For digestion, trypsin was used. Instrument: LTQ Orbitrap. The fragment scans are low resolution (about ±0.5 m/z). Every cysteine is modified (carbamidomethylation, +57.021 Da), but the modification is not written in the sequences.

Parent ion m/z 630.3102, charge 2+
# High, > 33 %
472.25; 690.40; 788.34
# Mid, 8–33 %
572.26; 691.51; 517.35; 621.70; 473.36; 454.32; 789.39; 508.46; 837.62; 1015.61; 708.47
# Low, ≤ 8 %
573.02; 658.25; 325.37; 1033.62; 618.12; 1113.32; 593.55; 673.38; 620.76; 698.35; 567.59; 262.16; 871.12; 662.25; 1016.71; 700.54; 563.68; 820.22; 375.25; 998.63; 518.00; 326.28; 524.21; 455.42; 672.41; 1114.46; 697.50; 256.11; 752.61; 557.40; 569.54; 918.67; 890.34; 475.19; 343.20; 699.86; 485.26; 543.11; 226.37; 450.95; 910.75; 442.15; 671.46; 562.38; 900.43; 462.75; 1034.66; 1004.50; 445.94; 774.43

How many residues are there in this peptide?
It contains 10 residues.

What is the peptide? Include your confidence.
- RVS[+79.9663]HLDPLDK [99%]

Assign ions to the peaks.
262.16 = y2, 375.25 = y3, 472.25 = y4, 837.62 = y7, 1004.50 = y8, 256.11 = b2, 673.38 = b5, 788.34 = b6, 998.63 = b8, 454.32 = y4-H2O, 325.37 = b3-H3PO4, 543.11 = b4-NH3, 690.40 = b6-H3PO4, 900.43 = b8-H3PO4, 1015.61 = b9-H3PO4, 508.46 = b9-H3PO4++, 455.42 = y4-H2O 13C, 473.36 = y4 13C, 691.51 = b6-H3PO4 13C, 789.39 = b6 13C, 1016.71 = b9-H3PO4 13C